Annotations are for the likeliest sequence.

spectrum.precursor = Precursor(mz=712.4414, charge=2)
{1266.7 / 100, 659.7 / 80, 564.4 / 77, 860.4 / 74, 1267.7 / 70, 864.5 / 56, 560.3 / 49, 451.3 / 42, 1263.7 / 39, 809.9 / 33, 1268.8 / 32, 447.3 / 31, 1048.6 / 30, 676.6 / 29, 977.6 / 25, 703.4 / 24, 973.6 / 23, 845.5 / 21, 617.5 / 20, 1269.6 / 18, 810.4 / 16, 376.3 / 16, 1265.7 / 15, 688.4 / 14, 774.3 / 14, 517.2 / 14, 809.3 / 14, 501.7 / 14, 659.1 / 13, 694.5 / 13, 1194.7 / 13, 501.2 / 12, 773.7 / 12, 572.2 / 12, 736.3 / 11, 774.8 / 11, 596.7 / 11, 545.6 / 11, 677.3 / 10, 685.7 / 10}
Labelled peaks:
- b1, 376.3
- b2, 447.3
- y1, 451.3
- b3, 560.3
- y2, 564.4
- b4, 617.5
- b5, 688.4
- precursor-H2O++, 703.4
- y4, 736.3
- b7, 860.4
- y6, 864.5
- b8, 973.6
- y7, 977.6
- y8, 1048.6
Sequences that fit:
1) (+304.21)-AALGAGDIK(+304.21) (99%)
Chemical formula: C51[13C]14H112N12[15N]4O18
Calculated mass: 1422.8692 Da
Mass error: -0.6 ppm
Explained intensity: 43%
Bonds covered: 7 of 8
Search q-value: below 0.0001
Taxon: Streptomyces formicae
Observed mass: 1422.868 Da

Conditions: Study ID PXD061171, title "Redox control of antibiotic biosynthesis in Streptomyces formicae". The sample was obtained from Streptomyces formicae. The sample: material: whole-cell biomass; medium: SFM agar; time: 5 days growth. Digested with trypsin. Spectra from Orbitrap Eclipse, fragmentation method CID. Low-resolution MS/MS; allow 0.5 m/z on fragment masses.